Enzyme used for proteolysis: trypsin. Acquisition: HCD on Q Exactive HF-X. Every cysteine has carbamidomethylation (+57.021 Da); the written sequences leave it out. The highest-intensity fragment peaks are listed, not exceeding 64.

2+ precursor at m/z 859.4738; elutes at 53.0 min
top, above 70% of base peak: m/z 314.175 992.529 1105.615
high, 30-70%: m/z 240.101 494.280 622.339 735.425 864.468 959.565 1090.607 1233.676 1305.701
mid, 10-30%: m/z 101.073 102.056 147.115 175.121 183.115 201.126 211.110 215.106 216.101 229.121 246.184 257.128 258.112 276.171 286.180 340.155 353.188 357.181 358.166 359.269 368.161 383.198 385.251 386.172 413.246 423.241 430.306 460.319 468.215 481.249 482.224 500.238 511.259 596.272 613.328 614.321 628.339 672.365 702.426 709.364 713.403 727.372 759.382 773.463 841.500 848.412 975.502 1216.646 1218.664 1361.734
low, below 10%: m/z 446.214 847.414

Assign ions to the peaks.
147.115 → y1 +K
246.184 → y2 +V
359.269 → y3 +L
460.319 → y4 +T
702.426 → y6 +NQ
773.463 → y7 +A
959.565 → y9 +VS
1090.607 → y10 +M
1218.664 → y11 +Q
1305.701 → y12 +S
215.106 → b2 +VD
314.175 → b3 +V
413.246 → b4 +V
628.339 → b6 +SQ
759.382 → b7 +M
286.180 → a3
385.251 → a4
446.214 → int(VSQM)
101.073 → imm Q

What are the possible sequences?
VDVVSQMVSANQTLVK
Certainty: 99%

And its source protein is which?
NlpC/P60 family protein (MX635_08080, A0AAW8R990, Carnobacterium divergens), residues 136 to 151 (not unique: other genes encoding it, 1).

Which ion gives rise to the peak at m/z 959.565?
m/z 959.565 is y9: the last 9 residues (VSANQTLVK), charge 1+.

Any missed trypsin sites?
Zero.